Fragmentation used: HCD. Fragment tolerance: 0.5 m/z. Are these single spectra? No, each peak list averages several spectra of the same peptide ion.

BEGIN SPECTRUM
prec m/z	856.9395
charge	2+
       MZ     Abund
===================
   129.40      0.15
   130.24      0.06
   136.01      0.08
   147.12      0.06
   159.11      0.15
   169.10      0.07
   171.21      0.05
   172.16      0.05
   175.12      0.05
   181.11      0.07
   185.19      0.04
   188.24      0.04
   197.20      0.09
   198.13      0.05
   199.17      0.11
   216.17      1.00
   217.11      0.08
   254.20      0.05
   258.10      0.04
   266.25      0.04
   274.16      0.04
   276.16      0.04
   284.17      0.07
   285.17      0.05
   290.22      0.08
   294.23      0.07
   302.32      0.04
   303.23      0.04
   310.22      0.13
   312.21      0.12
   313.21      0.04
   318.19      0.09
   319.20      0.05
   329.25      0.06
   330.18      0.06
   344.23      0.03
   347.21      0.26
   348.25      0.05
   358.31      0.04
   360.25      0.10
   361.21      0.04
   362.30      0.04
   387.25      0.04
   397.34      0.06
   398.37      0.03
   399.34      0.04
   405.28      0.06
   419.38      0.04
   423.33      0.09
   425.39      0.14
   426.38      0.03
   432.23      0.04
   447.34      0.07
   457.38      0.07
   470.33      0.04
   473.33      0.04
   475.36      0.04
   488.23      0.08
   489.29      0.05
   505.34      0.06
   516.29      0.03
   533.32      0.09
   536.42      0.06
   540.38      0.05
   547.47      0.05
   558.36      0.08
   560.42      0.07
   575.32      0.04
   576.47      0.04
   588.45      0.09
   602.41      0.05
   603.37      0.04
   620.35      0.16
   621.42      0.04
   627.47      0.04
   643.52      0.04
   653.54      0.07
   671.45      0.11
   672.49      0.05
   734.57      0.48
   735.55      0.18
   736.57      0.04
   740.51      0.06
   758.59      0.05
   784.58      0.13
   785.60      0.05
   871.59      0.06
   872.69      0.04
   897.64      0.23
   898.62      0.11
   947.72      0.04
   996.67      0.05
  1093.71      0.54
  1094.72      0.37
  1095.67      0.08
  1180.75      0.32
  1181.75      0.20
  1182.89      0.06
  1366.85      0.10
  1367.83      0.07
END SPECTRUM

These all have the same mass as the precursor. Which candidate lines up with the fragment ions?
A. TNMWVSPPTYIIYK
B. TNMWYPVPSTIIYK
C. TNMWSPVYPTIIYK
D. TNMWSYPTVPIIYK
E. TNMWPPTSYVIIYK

C, namely TNMWSPVYPTIIYK.

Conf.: high
Ion assignments: b(2) at 216.17 | y(9) at 1093.71 | y(6) at 734.57 | y(9) M+1 at 1094.72 | y(10) at 1180.75 | b(3) at 347.21 | y(7) at 897.64 | y(10) M+1 at 1181.75 | y(6) M+1 at 735.55 | b(5) at 620.35 | Imm-W at 159.11 | y(2) at 310.22 | b(2)-NH3 at 199.17 | y(7) M+1 at 898.62 | y(11) at 1366.85 | y(3) at 423.33 | b(4) at 533.32 | y(11) M+1 at 1367.83 | y(4) at 536.42 | b(3)-NH3 at 330.18 | a(4) at 505.34 | y(1) at 147.12 | y(3)-H2O at 405.28 | b(3)-H2O at 329.25 | b(5)-H2O at 602.41 | y(8) at 996.67 | b(5) M+1 at 621.42 | a(2) at 188.24 | b(4)-NH3 at 516.29